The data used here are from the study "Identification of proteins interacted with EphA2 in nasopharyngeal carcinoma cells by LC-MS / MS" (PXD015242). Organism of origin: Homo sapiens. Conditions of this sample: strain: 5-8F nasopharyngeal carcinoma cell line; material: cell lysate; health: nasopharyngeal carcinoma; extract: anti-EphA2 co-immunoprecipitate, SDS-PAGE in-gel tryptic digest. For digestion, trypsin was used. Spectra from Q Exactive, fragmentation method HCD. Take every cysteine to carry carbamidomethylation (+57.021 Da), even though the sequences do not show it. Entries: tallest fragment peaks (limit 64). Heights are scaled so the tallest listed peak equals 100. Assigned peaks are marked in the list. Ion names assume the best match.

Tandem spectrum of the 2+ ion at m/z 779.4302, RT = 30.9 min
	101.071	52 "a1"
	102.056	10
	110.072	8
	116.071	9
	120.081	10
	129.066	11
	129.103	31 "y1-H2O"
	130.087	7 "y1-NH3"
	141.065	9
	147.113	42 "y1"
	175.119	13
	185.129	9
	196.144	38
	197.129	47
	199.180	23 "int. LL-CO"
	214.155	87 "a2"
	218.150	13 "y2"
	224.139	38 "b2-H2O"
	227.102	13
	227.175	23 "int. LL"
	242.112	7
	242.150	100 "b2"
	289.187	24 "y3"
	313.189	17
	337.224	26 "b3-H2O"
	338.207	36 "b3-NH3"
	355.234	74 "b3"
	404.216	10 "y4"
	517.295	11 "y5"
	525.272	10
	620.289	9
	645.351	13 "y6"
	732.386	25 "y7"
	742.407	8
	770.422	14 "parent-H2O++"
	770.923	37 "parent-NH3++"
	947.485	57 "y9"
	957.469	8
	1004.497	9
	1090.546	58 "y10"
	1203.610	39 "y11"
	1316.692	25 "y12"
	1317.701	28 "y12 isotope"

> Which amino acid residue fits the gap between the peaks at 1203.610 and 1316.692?
The difference is 113.082, which corresponds to leucine or isoleucine (L/I), residue mass 113.084.

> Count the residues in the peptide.
Peptide length = 14 residues.

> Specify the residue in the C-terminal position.
Residue: lysine (K).

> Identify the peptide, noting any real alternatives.
* QLLLE[+14.0157]SQSQLDAAK (0.90)

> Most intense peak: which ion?
What appears at m/z 242.150 is b2, namely the first 2 residues (QL), charge 1+.

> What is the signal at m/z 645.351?
Ion: y6. m/z: 645.351. Corresponds to the last 6 residues (QLDAAK), charge 1+.

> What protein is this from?
Ribosome-binding protein 1 (RRBP1, Q9P2E9), residues 1228 to 1241.